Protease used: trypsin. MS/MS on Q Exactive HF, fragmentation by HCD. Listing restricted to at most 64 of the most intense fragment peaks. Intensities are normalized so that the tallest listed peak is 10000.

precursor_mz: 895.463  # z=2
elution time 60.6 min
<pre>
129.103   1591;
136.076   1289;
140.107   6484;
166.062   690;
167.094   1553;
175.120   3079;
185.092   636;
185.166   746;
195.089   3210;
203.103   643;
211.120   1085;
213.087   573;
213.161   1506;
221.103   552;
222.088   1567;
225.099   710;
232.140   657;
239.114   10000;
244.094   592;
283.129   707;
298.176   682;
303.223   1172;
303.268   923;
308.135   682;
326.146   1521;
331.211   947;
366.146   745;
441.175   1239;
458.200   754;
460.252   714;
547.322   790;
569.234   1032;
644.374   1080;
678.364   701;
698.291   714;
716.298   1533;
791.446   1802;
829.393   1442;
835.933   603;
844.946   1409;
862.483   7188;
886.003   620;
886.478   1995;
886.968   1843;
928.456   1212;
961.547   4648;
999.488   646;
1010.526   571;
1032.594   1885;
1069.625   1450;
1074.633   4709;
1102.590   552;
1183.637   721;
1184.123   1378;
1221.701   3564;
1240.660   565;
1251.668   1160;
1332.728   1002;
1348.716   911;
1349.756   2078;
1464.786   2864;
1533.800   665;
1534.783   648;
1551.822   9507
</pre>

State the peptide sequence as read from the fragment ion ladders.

The precursor sits at m/z 895.463 with charge 2+, so the neutral mass is 1788.911 Da.

For the y series, read from the C-terminus and start from water plus a proton (19.018):
y1 175.120: +156.102 = R
y2 232.140: +57.020 = G
y3 331.211: +99.071 = V
y4 460.252: +129.041 = E
y? 644.374: +184.122 = a gap (could be A + L/I, in either order)
y? 791.446: +147.072 = F
y? 862.483: +71.037 = A
y? 961.547: +99.064 = V
y? 1074.633: +113.086 = L/I
y? 1221.701: +147.068 = F
y? 1349.756: +128.055 = Q
y? 1464.786: +115.030 = D
y? 1551.822: +87.036 = S
Spacing between the final y ion and MH+: 238.10 = a gap (could be H + T, in either order)

b ions in order from the N-terminus, measured from a proton (1.007):
b2 239.114: +238.107 = a gap (could be H + T, in either order)
b3 326.146: +87.032 = S
b4 441.175: +115.029 = D
b5 569.234: +128.059 = Q
b6 716.298: +147.064 = F
b7 829.393: +113.095 = L/I
b8 928.456: +99.063 = V
b9 999.488: +71.032 = A

Sequence with mass gaps: [gap 238.107]SDQFLVAF[gap 184.122]EVGR. L = Leu or Ile.

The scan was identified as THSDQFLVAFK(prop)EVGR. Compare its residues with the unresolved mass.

238.107: TH, 238.107 by calculation
184.122: K(prop), 184.121 by calculation
The whole peptide comes to 1788.916 Da, against 1788.911 measured.

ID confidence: 0.90
Peak labels: 175.12 = y1; 185.17 = int. LV-CO; 211.12 = a2; 213.16 = int. LV; 221.10 = b2-H2O; 225.10 = int. HS; 232.14 = y2; 239.11 = b2; 244.09 = int. DQ; 308.14 = b3-H2O; 326.15 = b3; 331.21 = y3; 441.18 = b4; 460.25 = y4; 569.23 = b5; 644.37 = y5; 698.29 = b6-H2O; 716.30 = b6; 791.45 = y6; 829.39 = b7; 835.93 = y14-H2O(2+); 844.95 = y14(2+); 862.48 = y7; 886.97 = precursor-NH3(2+); 928.46 = b8; 961.55 = y8; 999.49 = b9; 1074.63 = y9; 1221.70 = y10; 1332.73 = y11-NH3; 1349.76 = y11; 1464.79 = y12; 1533.80 = y13-H2O; 1534.78 = y13-NH3; 1551.82 = y13